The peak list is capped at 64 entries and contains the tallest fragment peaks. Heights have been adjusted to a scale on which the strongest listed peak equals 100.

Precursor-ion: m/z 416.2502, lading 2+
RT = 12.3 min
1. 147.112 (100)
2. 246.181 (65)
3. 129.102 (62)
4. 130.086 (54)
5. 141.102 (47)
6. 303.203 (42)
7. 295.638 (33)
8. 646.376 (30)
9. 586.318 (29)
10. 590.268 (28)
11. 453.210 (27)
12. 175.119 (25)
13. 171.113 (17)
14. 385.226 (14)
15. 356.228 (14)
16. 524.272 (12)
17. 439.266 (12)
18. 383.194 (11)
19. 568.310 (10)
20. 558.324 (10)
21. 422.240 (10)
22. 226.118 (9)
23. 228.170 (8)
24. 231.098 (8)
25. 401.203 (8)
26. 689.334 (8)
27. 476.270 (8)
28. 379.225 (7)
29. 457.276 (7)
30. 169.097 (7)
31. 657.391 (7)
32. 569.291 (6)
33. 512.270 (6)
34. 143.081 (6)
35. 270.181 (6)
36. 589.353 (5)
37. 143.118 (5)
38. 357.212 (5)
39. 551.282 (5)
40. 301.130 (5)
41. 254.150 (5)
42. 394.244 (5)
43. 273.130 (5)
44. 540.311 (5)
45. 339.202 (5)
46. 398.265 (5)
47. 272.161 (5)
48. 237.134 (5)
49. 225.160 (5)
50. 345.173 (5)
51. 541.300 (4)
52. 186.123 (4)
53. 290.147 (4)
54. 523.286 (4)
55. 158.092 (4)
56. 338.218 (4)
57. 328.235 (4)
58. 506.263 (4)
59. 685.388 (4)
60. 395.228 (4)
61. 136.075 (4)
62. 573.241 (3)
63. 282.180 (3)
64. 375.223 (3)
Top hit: KGAVTEVK (confidence 99%)
Modified residues: none; Molecular formula: C36H66N10O12; Monoisotopic mass: 830.4862 Da; Precursor mass error: -0.4 ppm; Bonds covered: 5 of 7; Order not shown by the fragments: K1-G2, A3-V4
Peaks accounted for: 147.112 is y1 | 246.181 is y2 | 375.223 is y3 | 476.270 is y4 | 646.376 is y6 | 186.123 is b2 | 356.228 is b4 | 457.276 is b5 | 586.318 is b6 | 685.388 is b7 | 129.102 is y1-H2O | 130.086 is y1-NH3 | 228.170 is y2-H2O | 357.212 is y3-H2O | 169.097 is b2-NH3 | 338.218 is b4-H2O | 339.202 is b4-NH3 | 439.266 is b5-H2O | 568.310 is b6-H2O | 569.291 is b6-NH3 | 328.235 is a4 | 558.324 is a6 | 657.391 is a7 | 143.118 is int AV-CO | 171.113 is int AV | 231.098 is int TE | 254.150 is int AVT-H2O | 272.161 is int AVT | 401.203 is int AVTE

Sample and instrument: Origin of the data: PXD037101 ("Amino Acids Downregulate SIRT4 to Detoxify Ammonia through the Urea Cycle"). This one is from Mus musculus. Sample conditions: material: liver; extract: carbamyl-lysine peptide immunoenrichment. Proteolysis: trypsin. Acquired on Orbitrap Fusion Lumos with HCD.